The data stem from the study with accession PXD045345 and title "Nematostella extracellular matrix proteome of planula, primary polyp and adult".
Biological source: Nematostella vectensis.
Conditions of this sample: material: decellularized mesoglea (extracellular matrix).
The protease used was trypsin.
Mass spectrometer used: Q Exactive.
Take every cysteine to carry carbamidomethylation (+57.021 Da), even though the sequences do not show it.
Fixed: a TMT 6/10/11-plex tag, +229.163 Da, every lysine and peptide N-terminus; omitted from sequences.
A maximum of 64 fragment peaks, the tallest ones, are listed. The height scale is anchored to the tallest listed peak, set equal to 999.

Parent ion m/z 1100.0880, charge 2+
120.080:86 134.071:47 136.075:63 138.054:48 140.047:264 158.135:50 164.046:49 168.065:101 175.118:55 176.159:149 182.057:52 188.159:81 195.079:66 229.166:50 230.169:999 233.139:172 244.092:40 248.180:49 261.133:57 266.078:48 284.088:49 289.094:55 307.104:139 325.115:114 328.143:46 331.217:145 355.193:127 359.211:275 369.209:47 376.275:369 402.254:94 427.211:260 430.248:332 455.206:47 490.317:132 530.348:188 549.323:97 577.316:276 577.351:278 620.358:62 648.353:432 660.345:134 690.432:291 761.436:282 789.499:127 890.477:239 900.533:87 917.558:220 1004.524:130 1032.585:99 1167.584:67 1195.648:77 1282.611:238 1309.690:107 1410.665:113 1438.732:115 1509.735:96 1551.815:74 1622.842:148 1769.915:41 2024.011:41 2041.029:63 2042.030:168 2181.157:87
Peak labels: 376.28 [y1+ +K], 490.32 [y2+ +N], 577.35 [y3+ +S], 690.43 [y4+ +L], 789.50 [y5+ +V], 917.56 [y6+ +Q], 1032.59 [y7+ +D], 1195.65 [y8+ +Y], 1309.69 [y9+ +N], 1438.73 [y10+ +E], 1551.82 [y11+ +L], 1769.92 [y13+ +FA], 359.21 [b1+ +E], 430.25 [b2+ +A], 577.32 [b3+ +F], 648.35 [b4+ +A], 761.44 [b5+ +L], 890.48 [b6+ +E], 1004.52 [b7+ +N], 1167.58 [b8+ +Y], 1282.61 [b9+ +D], 1410.67 [b10+ +Q], 1509.74 [b11+ +V], 900.53 [y6-NH3+], 331.22 [a1+], 402.25 [a2+], 549.32 [a3+], 620.36 [a4+], 244.09 [internal-EN], 120.08 [imm. F], 136.08 [imm. Y], 230.17 [tag ion]
Candidates:
1. EAFALENYDQVLSNK (high, 99%)
PTMs: only the fixed ones
Chemical formula: C93[13C]8H157N21[15N]2O31
Calculated mass: 2198.1625 Da
Error: -0.5 ppm
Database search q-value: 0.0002
Precursor neutral mass: 2198.161 Da
Residues whose order the peaks leave open: none